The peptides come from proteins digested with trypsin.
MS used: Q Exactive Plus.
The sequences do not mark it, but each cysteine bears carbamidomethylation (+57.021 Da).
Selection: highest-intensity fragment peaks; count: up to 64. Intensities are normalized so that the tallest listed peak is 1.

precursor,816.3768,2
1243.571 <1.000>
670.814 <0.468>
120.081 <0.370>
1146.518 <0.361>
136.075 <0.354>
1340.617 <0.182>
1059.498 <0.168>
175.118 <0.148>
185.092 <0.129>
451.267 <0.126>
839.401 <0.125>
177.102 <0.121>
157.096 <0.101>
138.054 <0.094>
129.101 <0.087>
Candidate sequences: {"GFSPPSGYSWDYLR": 0.99}
Precursor mass error: -1.6 ppm | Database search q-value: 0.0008 | Observed mass: 1630.739 Da | Cleavage: one end was not made by the enzyme
Fragment annotation: F immonium = 120.081, Y immonium = 136.075, SP-CO internal = 157.096, y(1) = 175.118, a(2) = 177.102, SP internal = 185.092, y(3) = 451.267, y(11)²⁺ = 670.814, y(6) = 839.401, y(9) = 1146.518, y(10) = 1243.571, y(11) = 1340.617